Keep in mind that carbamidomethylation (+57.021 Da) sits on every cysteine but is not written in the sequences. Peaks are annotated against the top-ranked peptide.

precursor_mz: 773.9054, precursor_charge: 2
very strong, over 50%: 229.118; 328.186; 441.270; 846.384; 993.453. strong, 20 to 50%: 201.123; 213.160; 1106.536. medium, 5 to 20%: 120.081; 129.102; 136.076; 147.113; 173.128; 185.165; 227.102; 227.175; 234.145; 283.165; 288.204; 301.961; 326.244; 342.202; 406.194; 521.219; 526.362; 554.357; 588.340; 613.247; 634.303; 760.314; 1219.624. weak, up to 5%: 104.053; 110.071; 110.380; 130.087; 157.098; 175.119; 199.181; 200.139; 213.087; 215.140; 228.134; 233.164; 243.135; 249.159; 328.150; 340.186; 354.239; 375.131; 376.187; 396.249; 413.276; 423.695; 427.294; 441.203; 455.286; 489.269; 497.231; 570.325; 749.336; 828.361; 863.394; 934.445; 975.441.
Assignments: y1 = 147.113, y2 = 234.145, y4 = 406.194, y5 = 521.219, y6 = 634.303, y7 = 749.336, y8 = 846.384, y8^2+ = 423.695, y9 = 993.453, y9^2+ = 497.231, y10 = 1106.536, y11 = 1219.624, b2 = 229.118, b3 = 328.186, b4 = 441.270, b5 = 554.357, y1-H2O = 129.102, y1-NH3 = 130.087, y9-H2O = 975.441, a2 = 201.123, a4 = 413.276, a5 = 526.362, internal-IV-CO = 185.165, internal-LL-CO = 199.181, internal-PD = 213.087, internal-IV = 213.160, internal-LL = 227.175, internal-IVL = 326.244, internal-PDIDGD = 613.247, imm F = 120.081
Peptide: DIVLLFPDIDGDSK
Probability: 99%
Other candidates: none close
Mods: none
Elemental formula: C70H111N15O24
Monoisotopic mass: 1545.7926 Da
Precursor error: +2.3 ppm
Order not shown by the fragments: D1-I2, G11-D12

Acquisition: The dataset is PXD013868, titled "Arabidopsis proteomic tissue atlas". The sample under study is from Arabidopsis thaliana. Conditions of this sample: strain: Columbia-0; genotype: wild type. Proteolysis was carried out with trypsin. Mass spectrometer: Q Exactive HF. Fragmentation method: HCD.